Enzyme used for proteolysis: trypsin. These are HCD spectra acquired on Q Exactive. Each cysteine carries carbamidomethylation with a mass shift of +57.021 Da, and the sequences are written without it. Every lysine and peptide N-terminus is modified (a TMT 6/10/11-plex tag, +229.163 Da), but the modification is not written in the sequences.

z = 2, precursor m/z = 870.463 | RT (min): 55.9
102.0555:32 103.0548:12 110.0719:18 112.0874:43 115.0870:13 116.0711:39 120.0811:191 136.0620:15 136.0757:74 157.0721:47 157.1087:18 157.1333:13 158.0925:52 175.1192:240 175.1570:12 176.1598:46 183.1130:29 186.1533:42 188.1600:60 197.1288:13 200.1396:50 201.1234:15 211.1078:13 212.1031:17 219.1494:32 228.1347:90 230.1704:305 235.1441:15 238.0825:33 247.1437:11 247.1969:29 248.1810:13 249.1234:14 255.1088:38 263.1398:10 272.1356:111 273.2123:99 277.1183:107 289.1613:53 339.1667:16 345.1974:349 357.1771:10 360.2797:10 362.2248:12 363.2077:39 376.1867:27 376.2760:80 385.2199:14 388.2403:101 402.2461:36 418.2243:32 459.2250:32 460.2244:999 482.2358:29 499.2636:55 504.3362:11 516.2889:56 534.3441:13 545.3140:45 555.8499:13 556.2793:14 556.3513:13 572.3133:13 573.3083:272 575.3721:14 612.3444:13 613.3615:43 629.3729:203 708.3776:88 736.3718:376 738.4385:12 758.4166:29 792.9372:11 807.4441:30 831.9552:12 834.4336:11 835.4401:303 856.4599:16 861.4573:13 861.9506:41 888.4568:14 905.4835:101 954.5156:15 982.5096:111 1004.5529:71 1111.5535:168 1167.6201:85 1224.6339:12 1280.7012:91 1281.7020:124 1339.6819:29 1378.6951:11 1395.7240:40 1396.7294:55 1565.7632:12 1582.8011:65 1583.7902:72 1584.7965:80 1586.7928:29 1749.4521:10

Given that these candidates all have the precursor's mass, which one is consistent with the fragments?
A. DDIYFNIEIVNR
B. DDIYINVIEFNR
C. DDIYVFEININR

Answer: C
Matched b and y ions by option: 10 for A, 10 for B and 19 for C.

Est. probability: 0.99
Fragment matches:
y1: 175.1192
y2: 289.1613
y3: 402.2461
y4: 516.2889
y5: 629.3729
y6: 758.4166
y7: 905.4835
y8: 1004.5529
y9: 1167.6201
y10: 1280.7012
y11: 1395.7240
b1: 345.1974
b2: 460.2244
b3: 573.3083
b4: 736.3718
b5: 835.4401
b6: 982.5096
b7: 1111.5535
b8: 1224.6339
y1-H2O: 157.1087
y1-NH3: 158.0925
y2-NH3: 272.1356
y3-NH3: 385.2199
y4-NH3: 499.2636
y5-NH3: 612.3444
y7-NH3: 888.4568
y11-NH3: 1378.6951
a3: 545.3140
a4: 708.3776
a5: 807.4441
a6: 954.5156
precursor-H2O^2+: 861.4573
precursor-NH3^2+: 861.9506
int IN-CO: 200.1396
int VF-CO: 219.1494
int IN: 228.1347
int YV-CO: 235.1441
int VF: 247.1437
int FE-CO: 249.1234
int YV: 263.1398
int FE: 277.1183
int EIN-H2O: 339.1667
int EIN: 357.1771
int VFE: 376.1867
E immonium: 102.0555
R-NH3 immonium: 112.0874
F immonium: 120.0811
Y immonium: 136.0757
tag ion: 230.1704
y10 isotope: 1281.7020
y11 isotope: 1396.7294